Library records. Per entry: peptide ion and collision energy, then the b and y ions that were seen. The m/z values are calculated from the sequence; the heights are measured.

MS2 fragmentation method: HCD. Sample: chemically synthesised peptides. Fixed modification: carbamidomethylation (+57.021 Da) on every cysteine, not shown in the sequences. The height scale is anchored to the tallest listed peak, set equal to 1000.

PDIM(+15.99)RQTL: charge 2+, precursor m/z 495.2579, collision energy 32
213.087,1000 (b2)
892.456,933 (y7)
777.429,522 (y6)
664.345,378 (y5)
429.711,244 (b7 2+)
379.187,222 (b6 2+)
517.309,222 (y4)
233.150,133 (y2)
132.102,122 (y1)
326.171,122 (b3)
757.366,122 (b6)
629.308,100 (b5)
315.157,56 (b5 2+)
858.414,56 (b7)
473.206,33 (b4)

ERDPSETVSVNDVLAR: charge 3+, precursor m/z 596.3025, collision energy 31
873.479,1000 (y8)
687.378,930 (y6)
815.353,500 (b7)
714.305,340 (b6)
786.447,300 (y7)
458.309,290 (y4)
573.336,250 (y5)
914.421,190 (b8)
359.240,170 (y3)
585.263,110 (b5)
1001.453,110 (b9)
175.119,100 (y1)
408.180,100 (b7 2+)
972.547,100 (y9)
246.156,80 (y2)
401.178,80 (b3)
457.714,40 (b8 2+)
501.230,40 (b9 2+)
1100.522,40 (b10)
1073.595,30 (y10)
357.656,20 (b6 2+)
498.231,10 (b4)

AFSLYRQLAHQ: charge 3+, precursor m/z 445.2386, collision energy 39
147.076,1000 (y1)
284.135,950 (y2)
219.113,370 (b2)
355.172,190 (y3)
979.536,170 (b8)
915.480,140 (y7)
558.301,110 (y9 2+)
752.416,80 (y6)
458.243,70 (y7 2+)
306.145,60 (b3)
468.257,50 (y4)
596.315,40 (y5)
514.785,30 (y8 2+)
1028.564,30 (y8)
376.712,20 (y6 2+)
1115.596,20 (y9)
419.229,10 (b4)
866.452,10 (b7)

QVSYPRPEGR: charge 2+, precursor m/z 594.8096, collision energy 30
232.140,1000 (y2)
957.479,720 (b8)
175.119,270 (y1)
458.236,240 (y4)
228.134,190 (b2)
437.730,130 (y7 2+)
711.390,130 (y6)
356.198,120 (y6 2+)
1014.500,120 (b9)
530.780,70 (y9 2+)
481.246,60 (y8 2+)
731.383,60 (b6)
315.166,40 (b3)

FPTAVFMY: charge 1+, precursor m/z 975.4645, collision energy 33
417.213,1000 (b4)
516.282,990 (b5)
346.176,440 (b3)
245.128,300 (b2)
663.350,300 (b6)
313.122,200 (y2)

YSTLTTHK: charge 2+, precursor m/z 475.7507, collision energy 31
700.399,1000 (y6)
787.431,1000 (y7)
486.267,530 (y4)
251.103,400 (b2)
599.351,350 (y5)
284.172,320 (y2)
147.113,250 (y1)
385.219,230 (y3)
394.219,190 (y7 2+)
350.703,170 (y6 2+)
352.150,20 (b3)

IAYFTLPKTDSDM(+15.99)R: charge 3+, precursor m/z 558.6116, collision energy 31
745.353,1000 (y12 2+)
965.436,950 (y8)
483.221,810 (y8 2+)
780.872,750 (y13 2+)
185.128,490 (b2)
663.822,460 (y11 2+)
322.154,440 (y2)
590.287,380 (y10 2+)
740.288,190 (y6)
539.763,180 (y9 2+)
348.192,120 (b3)
524.213,110 (y4)
175.119,70 (y1)
639.240,70 (y5)
1078.520,70 (y9)
1179.567,60 (y10)
434.695,50 (y7 2+)
868.383,50 (y7)
596.308,20 (b5)

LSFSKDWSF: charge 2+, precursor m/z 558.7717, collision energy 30
166.086,1000 (y1)
916.420,560 (y7)
201.123,520 (b2)
1003.452,460 (y8)
769.352,410 (y6)
253.118,220 (y2)
682.320,200 (y5)
951.457,110 (b8)
458.714,90 (y7 2+)
476.232,80 (b8 2+)
678.346,80 (b6)
864.425,70 (b7)